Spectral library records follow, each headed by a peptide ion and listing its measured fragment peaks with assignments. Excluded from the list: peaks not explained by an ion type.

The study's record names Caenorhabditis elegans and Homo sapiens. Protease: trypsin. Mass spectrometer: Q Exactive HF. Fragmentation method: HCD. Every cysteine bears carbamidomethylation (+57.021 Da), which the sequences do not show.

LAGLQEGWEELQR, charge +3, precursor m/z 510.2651
157.133 [30%] = a2
159.092 [100%] = immonium W
175.119 [60%] = y1
185.128 [26%] = b2
242.151 [42%] = b3
286.148 [21%] = y2-NH3
303.177 [25%] = y2
416.258 [31%] = y3
545.306 [63%] = y4
674.347 [71%] = y5
917.445 [20%] = y7
Confidence: confident

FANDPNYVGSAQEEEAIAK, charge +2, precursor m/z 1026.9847
147.113 [23%] = y1
191.118 [31%] = a2
200.103 [9%] = int. AQ
212.103 [58%] = int. PN
218.150 [39%] = y2
219.113 [40%] = b2
230.078 [14%] = int. ND
301.114 [18%] = int. AND
327.129 [14%] = int. NDP
331.234 [12%] = y3
333.155 [17%] = b3
375.166 [50%] = int. PNY
402.272 [18%] = y4
448.183 [35%] = b4
474.235 [14%] = int. PNYV
531.316 [16%] = y5
789.400 [14%] = y7
822.338 [18%] = b7
988.487 [15%] = y9
1132.548 [100%] = y11
1231.620 [48%] = y12
1491.691 [16%] = y14-NH3
1508.723 [11%] = y14
1605.770 [33%] = y15
Confidence: confident

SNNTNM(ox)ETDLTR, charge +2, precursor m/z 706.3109
102.055 [22%] = immonium E
175.119 [85%] = y1
185.056 [25%] = b2-NH3
188.103 [18%] = int. NT-CO
202.082 [100%] = b2
216.098 [35%] = int. NT
259.141 [20%] = y2-NH3
276.166 [81%] = y2
299.099 [30%] = b3-NH3
389.251 [47%] = y3
504.276 [36%] = y4
597.260 [18%] = y10-NH3^2+
605.327 [59%] = y5
734.369 [63%] = y6
881.398 [41%] = y7
931.453 [53%] = y8-CH4SO
995.446 [33%] = y8
1032.492 [32%] = y9-CH4SO
1096.491 [28%] = y9
Confidence: confident

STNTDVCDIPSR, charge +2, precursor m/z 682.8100
161.093 [18%] = a2
171.077 [22%] = b2-H2O
175.119 [36%] = y1
188.103 [13%] = int. TN-CO
189.088 [29%] = b2
198.088 [14%] = int. TN-H2O
216.099 [27%] = int. TN
217.082 [15%] = int. TD
342.177 [15%] = y3-NH3
359.204 [100%] = y3
472.288 [52%] = y4
587.321 [16%] = y5
747.346 [54%] = y6
846.404 [68%] = y7
961.446 [44%] = y8
1062.494 [29%] = y9
1176.539 [17%] = y10
Confidence: confident